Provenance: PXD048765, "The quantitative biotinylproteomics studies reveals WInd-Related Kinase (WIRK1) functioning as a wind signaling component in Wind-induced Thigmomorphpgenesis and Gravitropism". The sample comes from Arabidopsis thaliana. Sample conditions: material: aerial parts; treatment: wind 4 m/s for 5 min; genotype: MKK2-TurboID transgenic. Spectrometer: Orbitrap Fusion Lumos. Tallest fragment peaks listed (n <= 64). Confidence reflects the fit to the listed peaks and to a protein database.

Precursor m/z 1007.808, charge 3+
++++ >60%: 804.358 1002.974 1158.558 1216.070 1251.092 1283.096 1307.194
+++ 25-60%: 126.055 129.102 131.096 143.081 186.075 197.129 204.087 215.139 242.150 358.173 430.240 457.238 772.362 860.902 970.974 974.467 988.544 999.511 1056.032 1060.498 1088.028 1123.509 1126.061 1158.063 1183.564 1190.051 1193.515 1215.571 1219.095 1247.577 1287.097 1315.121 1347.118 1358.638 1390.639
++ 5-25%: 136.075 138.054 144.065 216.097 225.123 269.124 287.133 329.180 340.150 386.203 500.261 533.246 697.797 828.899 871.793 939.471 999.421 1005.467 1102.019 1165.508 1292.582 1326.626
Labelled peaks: none
Proposed peptide: unknown
Precursor neutral mass: 3020.402 Da